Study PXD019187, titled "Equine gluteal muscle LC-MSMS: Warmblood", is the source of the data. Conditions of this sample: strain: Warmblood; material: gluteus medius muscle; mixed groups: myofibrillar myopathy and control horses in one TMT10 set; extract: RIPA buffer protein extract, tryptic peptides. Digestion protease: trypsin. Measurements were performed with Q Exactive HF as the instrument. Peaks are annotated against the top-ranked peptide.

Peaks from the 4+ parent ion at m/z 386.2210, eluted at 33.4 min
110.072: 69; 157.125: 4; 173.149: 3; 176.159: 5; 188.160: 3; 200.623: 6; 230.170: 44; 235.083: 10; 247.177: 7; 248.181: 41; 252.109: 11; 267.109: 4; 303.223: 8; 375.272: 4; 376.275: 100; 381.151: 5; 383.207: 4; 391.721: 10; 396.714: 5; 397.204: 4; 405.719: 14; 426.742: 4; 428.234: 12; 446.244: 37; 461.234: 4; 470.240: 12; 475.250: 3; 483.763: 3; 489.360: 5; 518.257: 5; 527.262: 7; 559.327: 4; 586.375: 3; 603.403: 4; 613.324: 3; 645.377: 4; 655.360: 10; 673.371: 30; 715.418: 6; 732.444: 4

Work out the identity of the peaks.
m/z 376.275: y1 +K[+229.1629]
m/z 489.360: y2 +L
m/z 603.403: y3 +N
m/z 732.444: y4 +E
m/z 446.244: b2 +[+229.1629]-TD
m/z 559.327: b3 +L
m/z 673.371: b4 +N
m/z 405.719: b5++ +H
m/z 470.240: b6++ +E
m/z 527.262: b7++ +N
m/z 586.375: y3-NH3
m/z 715.418: y4-NH3
m/z 426.742: y5-NH3++
m/z 483.763: y6-NH3++
m/z 428.234: b2-H2O
m/z 655.360: b4-H2O
m/z 396.714: b5-H2O++
m/z 397.204: b5-NH3++
m/z 461.234: b6-H2O++
m/z 518.257: b7-H2O++
m/z 303.223: a1
m/z 645.377: a4
m/z 252.109: int NH
m/z 267.109: int HE
m/z 381.151: int NHE
m/z 110.072: imm. H
m/z 230.170: cleaved tag

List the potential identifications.
#1 [+229.1629]-TDLNHENLK[+229.1629] (99%)

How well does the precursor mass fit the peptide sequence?
Referenced to the computed m/z of 386.2227, the error is -4.3 ppm.

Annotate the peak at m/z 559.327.
m/z 559.327, ion b3, the first 3 residues (TDL), charge 1+.

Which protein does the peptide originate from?
Creatine kinase M-type (CKM, F7BR99), residues 108 to 116.

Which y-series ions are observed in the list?
y1, y2, y3 and y4.